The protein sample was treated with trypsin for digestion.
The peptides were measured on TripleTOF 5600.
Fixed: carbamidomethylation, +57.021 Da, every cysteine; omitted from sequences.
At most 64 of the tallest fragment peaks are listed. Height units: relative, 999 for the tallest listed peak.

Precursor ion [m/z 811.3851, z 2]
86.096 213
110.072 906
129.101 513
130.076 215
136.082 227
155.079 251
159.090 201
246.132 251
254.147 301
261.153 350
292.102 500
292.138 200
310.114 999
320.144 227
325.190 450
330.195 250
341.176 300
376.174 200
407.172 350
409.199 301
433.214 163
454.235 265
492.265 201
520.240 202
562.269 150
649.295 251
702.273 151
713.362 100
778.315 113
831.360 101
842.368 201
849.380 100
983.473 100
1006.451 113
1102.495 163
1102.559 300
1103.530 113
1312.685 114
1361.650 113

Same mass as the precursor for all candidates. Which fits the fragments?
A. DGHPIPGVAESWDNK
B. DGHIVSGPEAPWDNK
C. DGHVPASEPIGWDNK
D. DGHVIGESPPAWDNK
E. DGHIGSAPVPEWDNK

A

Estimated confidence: 0.99
Identified fragments:
86.096 → imm L/I
110.072 → imm H
129.101 → y1-H2O
159.090 → imm W
261.153 → y2
292.102 → b3-H2O
310.114 → b3
407.172 → b4
562.269 → y4
649.295 → y5
831.360 → y7-H2O
849.380 → y7
1102.495 → y10